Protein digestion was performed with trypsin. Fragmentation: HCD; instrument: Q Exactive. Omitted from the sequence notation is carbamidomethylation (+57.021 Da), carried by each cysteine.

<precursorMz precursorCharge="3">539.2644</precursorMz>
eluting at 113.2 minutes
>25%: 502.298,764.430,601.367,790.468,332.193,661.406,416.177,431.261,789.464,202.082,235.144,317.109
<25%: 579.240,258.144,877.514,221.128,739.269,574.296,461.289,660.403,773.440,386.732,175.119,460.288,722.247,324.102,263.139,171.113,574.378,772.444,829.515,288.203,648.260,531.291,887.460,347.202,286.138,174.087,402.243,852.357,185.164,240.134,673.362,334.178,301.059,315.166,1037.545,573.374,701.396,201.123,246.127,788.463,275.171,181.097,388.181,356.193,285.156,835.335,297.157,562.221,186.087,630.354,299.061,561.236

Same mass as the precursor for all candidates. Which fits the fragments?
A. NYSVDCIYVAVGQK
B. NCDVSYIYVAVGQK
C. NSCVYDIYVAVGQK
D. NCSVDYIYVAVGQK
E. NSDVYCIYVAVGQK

Answer: E
The number of matched b and y ions is 11 for A, 9 for B, 10 for C, 9 for D and 14 for E.

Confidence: firm
Labelled peaks: 171.11: VA internal, 174.09: a(2), 186.09: GQ internal, 202.08: b(2), 235.14: VY-CO internal, 258.14: y(2)-NH3, 263.14: VY internal, 275.17: y(2), 285.16: VGQ internal, 315.17: y(3)-NH3, 317.11: b(3), 324.10: YC internal, 332.19: y(3), 334.18: YVA internal, 356.19: AVGQ internal, 388.18: a(4), 416.18: b(4), 431.26: y(4), 502.30: y(5), 561.24: b(5)-H2O, 579.24: b(5), 601.37: y(6), 722.25: b(6)-NH3, 739.27: b(6), 764.43: y(7), 835.34: b(7)-NH3, 852.36: b(7), 877.51: y(8), 1037.55: y(9)